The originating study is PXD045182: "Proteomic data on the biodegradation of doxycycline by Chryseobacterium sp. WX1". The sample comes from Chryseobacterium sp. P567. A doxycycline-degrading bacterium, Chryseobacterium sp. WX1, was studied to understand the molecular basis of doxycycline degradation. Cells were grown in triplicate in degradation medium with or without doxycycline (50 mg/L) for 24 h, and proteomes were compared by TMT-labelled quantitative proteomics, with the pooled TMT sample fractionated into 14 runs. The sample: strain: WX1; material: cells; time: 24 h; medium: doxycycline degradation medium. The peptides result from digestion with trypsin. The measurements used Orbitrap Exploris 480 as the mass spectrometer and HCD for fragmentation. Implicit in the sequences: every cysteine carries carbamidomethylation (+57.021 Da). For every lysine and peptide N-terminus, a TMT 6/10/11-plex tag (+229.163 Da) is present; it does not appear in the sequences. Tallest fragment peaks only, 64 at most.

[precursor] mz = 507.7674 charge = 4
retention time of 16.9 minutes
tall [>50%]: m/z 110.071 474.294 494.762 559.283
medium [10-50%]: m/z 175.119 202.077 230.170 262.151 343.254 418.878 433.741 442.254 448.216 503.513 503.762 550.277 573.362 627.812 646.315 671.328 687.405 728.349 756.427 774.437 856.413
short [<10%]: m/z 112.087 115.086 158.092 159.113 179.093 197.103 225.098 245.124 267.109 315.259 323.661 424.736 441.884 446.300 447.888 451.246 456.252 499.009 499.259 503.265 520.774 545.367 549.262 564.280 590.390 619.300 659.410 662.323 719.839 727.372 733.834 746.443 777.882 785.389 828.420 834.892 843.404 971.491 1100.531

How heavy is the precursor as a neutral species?
2027.040 Da. Working: subtract the proton mass 1.00728 from the m/z, then multiply by 4.

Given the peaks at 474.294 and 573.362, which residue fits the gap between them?
It works out to 99.068, which fits valine (V) (residue mass 99.068).

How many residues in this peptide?
It contains 16 residues.

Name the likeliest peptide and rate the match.
IMVNSHESVRPTGESR
Estimated confidence: confident, 99%

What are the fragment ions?
- immonium H, 110.071
- immonium R-17, 112.087
- y1-17, 158.092
- y1, 175.119
- internal SH-28, 197.103
- internal SH, 225.098
- tag ion, 230.170
- y2-17, 245.124
- y2, 262.151
- internal HE, 267.109
- a1, 315.259
- y6(2+), 323.661
- b1, 343.254
- y11(3+), 418.878
- a2, 446.300
- y12(3+), 447.888
- y4, 448.216
- y8(2+), 451.246
- b6(2+), 456.252
- b2, 474.294
- y9(2+), 494.762
- precursor-18(4+), 503.265
- precursor-17(4+), 503.513
- precursor-17(4+) M+1, 503.762
- b7(2+), 520.774
- a3, 545.367
- y5, 549.262
- y10-18(2+), 550.277
- y10(2+), 559.283
- b3, 573.362
- y11-17(2+), 619.300
- y11(2+), 627.812
- y6, 646.315
- a4, 659.410
- y12-18(2+), 662.323
- y12(2+), 671.328
- b4, 687.405
- y13-17(2+), 719.839
- y13(2+), 728.349
- a5, 746.443
- b5-18, 756.427
- b5, 774.437
- y14(2+), 777.882
- y7-17, 785.389
- y15-17(2+), 834.892
- y15(2+), 843.404
- y9-17, 971.491
- y10-17, 1100.531

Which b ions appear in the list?
b1, b2, b3, b4, b5, b6 and b7.

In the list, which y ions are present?
y1, y2, y4, y5, y6, y8, y9, y10, y11, y12, y13, y14 and y15.

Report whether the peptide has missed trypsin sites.
None present.

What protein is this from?
Alpha-glucosidase (AOB46_05585, A0A0N0IXJ7, Chryseobacterium indologenes), residues 493 to 508 (shared; other genes: 5).